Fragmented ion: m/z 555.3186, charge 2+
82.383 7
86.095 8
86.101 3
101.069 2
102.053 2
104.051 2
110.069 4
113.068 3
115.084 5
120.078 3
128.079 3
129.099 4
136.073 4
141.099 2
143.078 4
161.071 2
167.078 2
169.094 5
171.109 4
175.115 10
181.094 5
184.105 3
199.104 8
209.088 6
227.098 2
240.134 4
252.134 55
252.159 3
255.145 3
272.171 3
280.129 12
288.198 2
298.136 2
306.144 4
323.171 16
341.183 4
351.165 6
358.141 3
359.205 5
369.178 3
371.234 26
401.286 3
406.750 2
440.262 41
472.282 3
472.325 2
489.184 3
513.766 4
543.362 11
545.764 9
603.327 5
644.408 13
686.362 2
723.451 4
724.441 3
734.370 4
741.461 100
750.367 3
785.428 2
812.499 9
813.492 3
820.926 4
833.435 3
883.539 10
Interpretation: EPAAPTAALIR
Certainty: almost certain
Formula: C49H84N14O15; Monoisotopic mass: 1108.6241 Da; Explained intensity: 48%; Bond coverage: 8 of 10; From protein: Holliday junction branch migration complex subunit RuvA (ruvA, A1AZW3); Residues: 203-213; Taxon: Paracoccus denitrificans; Measured neutral mass: 1108.623 Da; Order not shown by the fragments: E1-P2, I10-R11
Explained peaks:
82.383 7 <?>
86.095 8 <L/I immonium>
86.101 3 <?>
101.069 2 <?>
102.053 2 <?>
104.051 2 <?>
110.069 4 <?>
113.068 3 <?>
115.084 5 <?>
120.078 3 <?>
128.079 3 <?>
129.099 4 <?>
136.073 4 <?>
141.099 2 <?>
143.078 4 <?>
161.071 2 <?>
167.078 2 <?>
169.094 5 <?>
171.109 4 <?>
175.115 10 <?>
181.094 5 <?>
184.105 3 <?>
199.104 8 <a2>
209.088 6 <b2-H2O>
227.098 2 <b2>
240.134 4 <PAA internal>
252.134 55 <?>
252.159 3 <?>
255.145 3 <?>
272.171 3 <?>
280.129 12 <b3-H2O>
288.198 2 <y2>
298.136 2 <b3>
306.144 4 <?>
323.171 16 <?>
341.183 4 <a4>
351.165 6 <b4-H2O>
358.141 3 <?>
359.205 5 <?>
369.178 3 <b4>
371.234 26 <y7++>
401.286 3 <y3>
406.750 2 <y8++>
440.262 41 <?>
472.282 3 <?>
472.325 2 <y4>
489.184 3 <?>
513.766 4 <?>
543.362 11 <y5>
545.764 9 <?>
603.327 5 <?>
644.408 13 <y6>
686.362 2 <?>
723.451 4 <y7-H2O>
724.441 3 <y7-NH3>
734.370 4 <?>
741.461 100 <y7>
750.367 3 <?>
785.428 2 <?>
812.499 9 <y8>
813.492 3 <?>
820.926 4 <?>
833.435 3 <?>
883.539 10 <y9>

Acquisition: The sample is from Paracoccus denitrificans SD1. Enzyme: trypsin. MS2 spectra: HCD, acquired on Orbitrap Exploris 480.